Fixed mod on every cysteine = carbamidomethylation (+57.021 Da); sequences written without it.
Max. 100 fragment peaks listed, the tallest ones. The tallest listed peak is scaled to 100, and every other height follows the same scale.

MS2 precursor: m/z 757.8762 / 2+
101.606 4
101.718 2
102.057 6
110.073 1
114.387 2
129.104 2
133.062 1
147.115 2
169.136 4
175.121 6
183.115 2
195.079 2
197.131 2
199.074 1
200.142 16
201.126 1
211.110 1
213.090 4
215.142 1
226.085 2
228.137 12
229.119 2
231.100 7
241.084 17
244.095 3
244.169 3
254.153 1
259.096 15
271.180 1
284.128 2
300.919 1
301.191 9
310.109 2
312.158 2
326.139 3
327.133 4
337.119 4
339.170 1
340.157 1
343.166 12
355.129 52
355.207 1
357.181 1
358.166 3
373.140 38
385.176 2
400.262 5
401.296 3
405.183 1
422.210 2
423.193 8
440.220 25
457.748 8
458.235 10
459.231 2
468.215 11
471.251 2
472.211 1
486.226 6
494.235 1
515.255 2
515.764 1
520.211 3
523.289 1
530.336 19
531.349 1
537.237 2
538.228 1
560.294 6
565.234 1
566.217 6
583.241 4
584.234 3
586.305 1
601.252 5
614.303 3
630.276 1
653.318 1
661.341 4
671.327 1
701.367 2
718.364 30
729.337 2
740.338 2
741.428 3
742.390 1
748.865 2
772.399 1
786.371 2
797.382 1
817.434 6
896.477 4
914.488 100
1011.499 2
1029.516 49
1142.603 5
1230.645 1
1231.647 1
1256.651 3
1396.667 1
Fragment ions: y_1 +K = 147.115; y_2 +P = 244.169; y_3 +G = 301.191; y_4 +V = 400.262; y_5 +C = 560.294; y_6 +T = 661.341; y_7 +G = 718.364; y_8 +V = 817.434; y_9 +P = 914.488; y_9^2+ = 457.748; y_10 +D = 1029.516; y_11 +I = 1142.603; y_12 +N = 1256.651; b_2 +EE = 259.096; b_3 +N = 373.140; b_4 +I = 486.226; b_5 +D = 601.252; b_7 +PV = 797.382; y_1-18 = 129.104; y_9-18 = 896.477; y_10-18 = 1011.499; b_2-18 = 241.084; b_3-18 = 355.129; b_4-18 = 468.215; b_5-18 = 583.241; a_1 = 102.057; a_2 = 231.100; p-18^2+ = 748.865; int. PV-28 = 169.136; int. PV = 197.131; int. NI-28 = 200.142; int. ID-28 = 201.126; int. DP = 213.090; int. EN-18 = 226.085; int. NI = 228.137; int. ID = 229.119; int. EN = 244.095; int. PVG = 254.153; int. DPV = 312.158; int. ENI-18 = 339.170; int. NID = 343.166; int. ENI = 357.181; int. NIDP = 440.220; int. ENID = 472.211; int. PVGTCV = 614.303
Best candidate: EENIDPVGTCVGPK
Confidence: 90%
Modifications: only the fixed ones; Monoisotopic mass: 1513.7083 Da; Matched intensity: 78%; Bonds covered: 12 of 13; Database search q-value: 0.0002; Protein's organism: Carnobacterium divergens; Observed mass: 1513.738 Da; Order taken from the database: none

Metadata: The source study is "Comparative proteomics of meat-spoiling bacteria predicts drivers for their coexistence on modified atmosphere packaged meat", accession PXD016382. The sample: material: bacterial cells; medium: meat simulation medium; time: exponential growth phase. The enzyme used for digestion was trypsin. These are HCD spectra acquired on Q Exactive HF-X.